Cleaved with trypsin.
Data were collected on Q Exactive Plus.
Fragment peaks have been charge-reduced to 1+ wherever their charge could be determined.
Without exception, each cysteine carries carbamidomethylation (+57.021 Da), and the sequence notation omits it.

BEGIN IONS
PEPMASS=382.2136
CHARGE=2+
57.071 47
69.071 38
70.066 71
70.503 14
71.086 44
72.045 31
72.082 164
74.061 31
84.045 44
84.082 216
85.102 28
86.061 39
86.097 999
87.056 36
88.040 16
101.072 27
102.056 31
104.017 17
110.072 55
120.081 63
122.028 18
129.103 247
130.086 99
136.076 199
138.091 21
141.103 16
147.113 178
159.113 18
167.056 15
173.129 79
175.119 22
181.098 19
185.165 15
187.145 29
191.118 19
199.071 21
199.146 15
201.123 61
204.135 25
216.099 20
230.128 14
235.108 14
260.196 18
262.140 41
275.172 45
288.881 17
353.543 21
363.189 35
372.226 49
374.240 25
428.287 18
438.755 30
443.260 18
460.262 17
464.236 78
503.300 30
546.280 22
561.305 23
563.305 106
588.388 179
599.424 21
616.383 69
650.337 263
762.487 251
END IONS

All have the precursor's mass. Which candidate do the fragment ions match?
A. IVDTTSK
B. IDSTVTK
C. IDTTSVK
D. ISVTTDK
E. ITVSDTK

D. Compare the matched b and y ions: 2 for A, 2 for B, 2 for C, 7 for D and 3 for E.

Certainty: high
What each peak is:
ion	m/z
imm V	72.082
imm T	74.061
imm K-NH3	84.082
imm L/I	86.097
imm D	88.040
y1-H2O	129.103
y1-NH3	130.086
y1	147.113
a2	173.129
b2	201.123
y2	262.140
y3	363.189
y4	464.236
y5-NH3	546.280
y5	563.305
y6	650.337